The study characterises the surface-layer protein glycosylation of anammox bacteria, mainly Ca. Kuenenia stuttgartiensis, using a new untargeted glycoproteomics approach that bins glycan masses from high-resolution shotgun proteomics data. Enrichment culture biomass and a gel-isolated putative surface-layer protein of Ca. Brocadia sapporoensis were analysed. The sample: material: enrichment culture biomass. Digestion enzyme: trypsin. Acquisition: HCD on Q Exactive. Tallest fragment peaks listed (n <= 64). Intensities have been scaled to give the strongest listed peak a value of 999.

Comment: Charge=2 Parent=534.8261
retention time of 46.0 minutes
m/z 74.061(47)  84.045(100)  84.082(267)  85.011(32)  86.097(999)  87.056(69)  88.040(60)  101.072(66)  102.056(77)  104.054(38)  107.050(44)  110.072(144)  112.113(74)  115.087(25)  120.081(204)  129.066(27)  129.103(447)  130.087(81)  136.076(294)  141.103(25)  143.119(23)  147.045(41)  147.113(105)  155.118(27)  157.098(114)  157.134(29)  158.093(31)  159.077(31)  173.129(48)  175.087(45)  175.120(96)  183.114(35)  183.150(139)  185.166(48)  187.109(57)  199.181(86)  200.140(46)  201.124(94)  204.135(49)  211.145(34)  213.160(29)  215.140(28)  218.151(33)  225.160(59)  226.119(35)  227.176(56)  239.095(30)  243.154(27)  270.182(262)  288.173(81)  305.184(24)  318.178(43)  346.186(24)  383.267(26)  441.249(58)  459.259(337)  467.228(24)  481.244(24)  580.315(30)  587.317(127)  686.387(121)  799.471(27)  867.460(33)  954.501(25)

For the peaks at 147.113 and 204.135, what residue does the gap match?
Between the peaks lies a gap of 57.022, matching glycine (G), for which the residue mass is 57.021.

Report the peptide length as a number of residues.
12 residues long.

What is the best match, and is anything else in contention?
GVLLVGAPGTGK
Confidence: confident, 99%

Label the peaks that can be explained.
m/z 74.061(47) [imm. T]  84.045(100) [none]  84.082(267) [imm. K-NH3]  85.011(32) [none]  86.097(999) [imm. L/I]  87.056(69) [none]  88.040(60) [none]  101.072(66) [GA-CO internal]  102.056(77) [none]  104.054(38) [none]  107.050(44) [none]  110.072(144) [none]  112.113(74) [none]  115.087(25) [none]  120.081(204) [none]  129.066(27) [GA internal]  129.103(447) [a(2)]  130.087(81) [y(1)-NH3]  136.076(294) [none]  141.103(25) [none]  143.119(23) [none]  147.045(41) [none]  147.113(105) [y(1)]  155.118(27) [none]  157.098(114) [b(2)]  157.134(29) [none]  158.093(31) [none]  159.077(31) [GT internal]  173.129(48) [none]  175.087(45) [none]  175.120(96) [none]  183.114(35) [none]  183.150(139) [none]  185.166(48) [VL-CO internal]  187.109(57) [y(2)-NH3]  199.181(86) [LL-CO internal]  200.140(46) [none]  201.124(94) [none]  204.135(49) [y(2)]  211.145(34) [none]  213.160(29) [VL internal]  215.140(28) [none]  218.151(33) [none]  225.160(59) [none]  226.119(35) [GAP internal]  227.176(56) [LL internal]  239.095(30) [none]  243.154(27) [none]  270.182(262) [b(3)]  288.173(81) [none]  305.184(24) [y(3)]  318.178(43) [none]  346.186(24) [none]  383.267(26) [b(4)]  441.249(58) [y(5)-H2O]  459.259(337) [y(5)]  467.228(24) [none]  481.244(24) [none]  580.315(30) [none]  587.317(127) [y(7)]  686.387(121) [y(8)]  799.471(27) [y(9)]  867.460(33) [none]  954.501(25) [none]

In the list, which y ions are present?
y1, y2, y3, y5, y7, y8 and y9.

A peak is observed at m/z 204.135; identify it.
The signal at m/z 204.135 is annotated y(2): the last 2 residues (GK), charge 1+.

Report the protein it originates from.
ATP-dependent zinc metalloprotease FtsH (ftsH, Q1PZ31, Kuenenia stuttgartiensis), residues 201 to 212 (not unique: other genes encoding it, 1).

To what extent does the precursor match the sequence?
Theoretical m/z = 534.8242, thus error = +3.5 ppm.